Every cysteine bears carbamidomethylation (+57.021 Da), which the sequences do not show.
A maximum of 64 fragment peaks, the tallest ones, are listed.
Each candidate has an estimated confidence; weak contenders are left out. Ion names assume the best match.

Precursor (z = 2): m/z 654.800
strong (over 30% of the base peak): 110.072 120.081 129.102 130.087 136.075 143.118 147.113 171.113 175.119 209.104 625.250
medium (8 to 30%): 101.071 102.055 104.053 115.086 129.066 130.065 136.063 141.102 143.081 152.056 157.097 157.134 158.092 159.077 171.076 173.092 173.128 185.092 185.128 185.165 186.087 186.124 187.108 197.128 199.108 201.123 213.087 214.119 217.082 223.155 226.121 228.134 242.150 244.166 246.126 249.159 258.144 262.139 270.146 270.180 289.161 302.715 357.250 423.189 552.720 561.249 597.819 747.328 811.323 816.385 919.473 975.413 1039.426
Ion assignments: 102.055 = Imm-E, 104.053 = Imm-M, 129.102 = y1-H2O, 130.087 = y1-NH3, 143.118 = a2, 147.113 = y1, 171.113 = b2, 258.144 = y2-H2O, 270.180 = b3, 423.189 = y3, 561.249 = y5-CH4SO, 625.250 = y5, 747.328 = y6-CH4SO, 811.323 = y6, 975.413 = y8-CH4SO, 1039.426 = y8
Best candidate: GIVNNWSDM[+15.9949]EK
Est. probability: 99%
Also possible: nothing close
Mods: oxidation on M9
Monoisotopic mass: 1307.5816 Da
Backbone bonds with an ion: 6 of 10
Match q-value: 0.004
From protein: Actin (arp-1, Q9NA98)
Position in protein: 77-87
Protein's organism: Caenorhabditis elegans
Measured neutral mass: 1307.585 Da
Specificity: one end was not made by the enzyme

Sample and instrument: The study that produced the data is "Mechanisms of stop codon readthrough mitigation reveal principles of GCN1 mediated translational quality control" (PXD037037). Species listed for the study: Caenorhabditis elegans and Homo sapiens. The proteins were cleaved with trypsin. The fragmentation method was HCD, and the measurements were made on Q Exactive HF.